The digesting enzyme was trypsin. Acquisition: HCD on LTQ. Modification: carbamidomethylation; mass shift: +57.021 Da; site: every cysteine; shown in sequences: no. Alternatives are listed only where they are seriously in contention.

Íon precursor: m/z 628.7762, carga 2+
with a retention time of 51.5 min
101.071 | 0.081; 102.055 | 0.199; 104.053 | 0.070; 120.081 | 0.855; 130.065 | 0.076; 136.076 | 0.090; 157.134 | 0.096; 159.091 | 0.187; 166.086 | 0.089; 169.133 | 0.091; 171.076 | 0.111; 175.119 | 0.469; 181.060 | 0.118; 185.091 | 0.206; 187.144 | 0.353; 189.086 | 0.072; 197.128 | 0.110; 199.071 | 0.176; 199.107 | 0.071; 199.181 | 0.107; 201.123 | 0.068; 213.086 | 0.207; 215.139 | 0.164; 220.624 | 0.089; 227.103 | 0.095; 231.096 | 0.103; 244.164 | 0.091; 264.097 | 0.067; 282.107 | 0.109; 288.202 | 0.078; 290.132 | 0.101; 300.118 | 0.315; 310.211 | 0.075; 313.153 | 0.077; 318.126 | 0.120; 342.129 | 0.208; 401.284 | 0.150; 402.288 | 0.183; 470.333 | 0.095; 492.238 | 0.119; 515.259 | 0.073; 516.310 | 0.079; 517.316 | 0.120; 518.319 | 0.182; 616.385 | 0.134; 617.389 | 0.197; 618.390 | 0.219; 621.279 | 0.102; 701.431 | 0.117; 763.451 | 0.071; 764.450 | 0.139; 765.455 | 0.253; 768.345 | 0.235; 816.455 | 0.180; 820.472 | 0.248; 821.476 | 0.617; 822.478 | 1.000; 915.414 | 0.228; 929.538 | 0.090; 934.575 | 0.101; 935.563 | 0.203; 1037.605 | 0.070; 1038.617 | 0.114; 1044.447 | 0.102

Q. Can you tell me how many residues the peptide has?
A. It contains 9 residues.

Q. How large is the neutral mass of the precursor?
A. Subtract 1.00728 from the m/z and multiply the result by 2: 1255.538 Da.

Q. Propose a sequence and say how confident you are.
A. DPEFFEWMR [very high]

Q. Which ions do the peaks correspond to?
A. Imm-E 102.055; Imm-M 104.053; Imm-F 120.081; Imm-W 159.091; y1 175.119; a2 185.091; b2 213.086; b3 342.129; y3 492.238; y4 621.279; y5 768.345; y6 915.414; y7 1044.447